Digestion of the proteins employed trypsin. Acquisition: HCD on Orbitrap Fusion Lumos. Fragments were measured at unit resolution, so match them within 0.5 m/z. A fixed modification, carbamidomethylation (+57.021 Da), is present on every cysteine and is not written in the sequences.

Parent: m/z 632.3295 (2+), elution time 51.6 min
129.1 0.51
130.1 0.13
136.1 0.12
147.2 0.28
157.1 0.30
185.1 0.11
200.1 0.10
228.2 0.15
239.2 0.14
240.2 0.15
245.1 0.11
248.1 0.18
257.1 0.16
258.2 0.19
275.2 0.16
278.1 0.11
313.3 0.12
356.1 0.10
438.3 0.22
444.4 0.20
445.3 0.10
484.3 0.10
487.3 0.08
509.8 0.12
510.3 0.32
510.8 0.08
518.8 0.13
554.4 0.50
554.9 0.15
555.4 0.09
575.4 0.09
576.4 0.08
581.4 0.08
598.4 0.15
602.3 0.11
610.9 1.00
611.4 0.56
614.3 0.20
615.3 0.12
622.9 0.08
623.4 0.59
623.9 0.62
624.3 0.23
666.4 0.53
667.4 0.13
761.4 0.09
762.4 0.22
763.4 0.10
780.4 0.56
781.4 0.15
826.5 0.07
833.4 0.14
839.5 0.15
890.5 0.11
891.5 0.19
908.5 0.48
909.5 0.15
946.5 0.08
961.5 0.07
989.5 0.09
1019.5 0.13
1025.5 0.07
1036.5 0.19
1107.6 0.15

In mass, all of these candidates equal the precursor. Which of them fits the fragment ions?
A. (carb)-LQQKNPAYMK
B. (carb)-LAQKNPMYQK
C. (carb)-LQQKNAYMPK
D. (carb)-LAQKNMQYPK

B, peptide (carb)-LAQKNPMYQK. Matched b and y fragment ions: 5 for A, 17 for B, 6 for C and 14 for D.

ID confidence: high
Peak labels: a1 129.1, imm Y 136.1, y1 147.2, b1 157.1, a2 200.1, b2 228.2, y2-H2O 257.1, y2-NH3 258.2, y2 275.2, b3 356.1, y3 438.3, b4 484.3, y8++ 518.8, y9++ 554.4, b5-NH3 581.4, b5 598.4, precursor-H2O++ 623.4, y5 666.4, y5 isotope 667.4, y6 780.4, y6 isotope 781.4, b7 826.5, y7-NH3 891.5, y7 908.5, y7 isotope 909.5, a8 961.5, b8 989.5, y8 1036.5, y9 1107.6